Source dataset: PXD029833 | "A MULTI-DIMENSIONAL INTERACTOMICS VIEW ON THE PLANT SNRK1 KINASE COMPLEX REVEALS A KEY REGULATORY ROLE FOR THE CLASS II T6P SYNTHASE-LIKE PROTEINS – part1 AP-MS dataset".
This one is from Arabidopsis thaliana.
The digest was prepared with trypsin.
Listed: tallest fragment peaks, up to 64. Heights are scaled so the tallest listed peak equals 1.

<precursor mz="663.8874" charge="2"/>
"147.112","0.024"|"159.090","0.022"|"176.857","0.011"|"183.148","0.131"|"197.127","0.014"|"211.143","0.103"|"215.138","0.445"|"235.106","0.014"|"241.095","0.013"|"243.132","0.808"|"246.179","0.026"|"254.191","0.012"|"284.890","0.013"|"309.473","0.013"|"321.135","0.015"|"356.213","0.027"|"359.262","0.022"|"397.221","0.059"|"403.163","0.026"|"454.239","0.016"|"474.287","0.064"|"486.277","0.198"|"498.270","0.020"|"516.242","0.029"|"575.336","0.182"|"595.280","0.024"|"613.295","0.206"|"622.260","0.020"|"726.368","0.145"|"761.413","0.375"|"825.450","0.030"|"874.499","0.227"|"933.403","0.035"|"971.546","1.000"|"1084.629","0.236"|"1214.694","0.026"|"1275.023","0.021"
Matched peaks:
y1	147.112
y2	246.179
y3	359.262
y4	474.287
y5	575.336
y6	761.413
y7	874.499
y8	971.546
y8^2	486.277
y9	1084.629
b2	243.132
b3	356.213
a2	215.138
int(LP-28)	183.148
int(LP)	211.143
int(PLW)	397.221
int(PLWT)	498.270
int(LWTD)	516.242
int(PLWTD)	613.295
W immonium	159.090
Shortlist:
#1 IELPLWTDIVK (prob. 99%)
Mods: none | Elemental formula: C64H103N13O17 | Explained intensity: 90% | Bond coverage: 9 of 10 | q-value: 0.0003